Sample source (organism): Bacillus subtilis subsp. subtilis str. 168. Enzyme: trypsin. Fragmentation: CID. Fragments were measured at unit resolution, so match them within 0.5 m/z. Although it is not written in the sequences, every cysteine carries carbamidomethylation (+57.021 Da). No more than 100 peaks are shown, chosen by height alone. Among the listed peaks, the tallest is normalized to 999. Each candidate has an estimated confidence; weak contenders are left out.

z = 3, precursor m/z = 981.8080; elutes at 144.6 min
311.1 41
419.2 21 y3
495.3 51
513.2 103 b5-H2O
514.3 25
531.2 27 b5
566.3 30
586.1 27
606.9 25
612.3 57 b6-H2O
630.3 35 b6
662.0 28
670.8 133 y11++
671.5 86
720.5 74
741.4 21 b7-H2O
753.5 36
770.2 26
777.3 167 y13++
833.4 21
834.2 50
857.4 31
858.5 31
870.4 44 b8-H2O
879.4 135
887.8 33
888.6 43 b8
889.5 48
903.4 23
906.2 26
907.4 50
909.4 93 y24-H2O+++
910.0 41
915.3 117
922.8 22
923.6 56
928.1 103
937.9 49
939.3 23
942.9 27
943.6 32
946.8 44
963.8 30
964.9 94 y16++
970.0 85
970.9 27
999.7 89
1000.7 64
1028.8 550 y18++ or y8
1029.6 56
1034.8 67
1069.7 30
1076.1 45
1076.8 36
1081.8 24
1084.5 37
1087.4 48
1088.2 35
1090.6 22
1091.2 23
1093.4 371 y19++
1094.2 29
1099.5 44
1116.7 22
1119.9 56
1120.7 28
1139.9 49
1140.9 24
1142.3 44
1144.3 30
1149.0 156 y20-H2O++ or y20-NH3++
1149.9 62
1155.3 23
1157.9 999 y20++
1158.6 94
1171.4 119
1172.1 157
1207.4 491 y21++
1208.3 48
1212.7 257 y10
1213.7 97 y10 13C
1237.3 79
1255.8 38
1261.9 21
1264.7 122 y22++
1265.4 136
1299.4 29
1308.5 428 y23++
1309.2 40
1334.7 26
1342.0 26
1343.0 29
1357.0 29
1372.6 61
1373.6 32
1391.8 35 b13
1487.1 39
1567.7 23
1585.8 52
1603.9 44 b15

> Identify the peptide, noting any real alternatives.
EAQSDVEEGADFLIVKPSLSYMDIMR (0.99)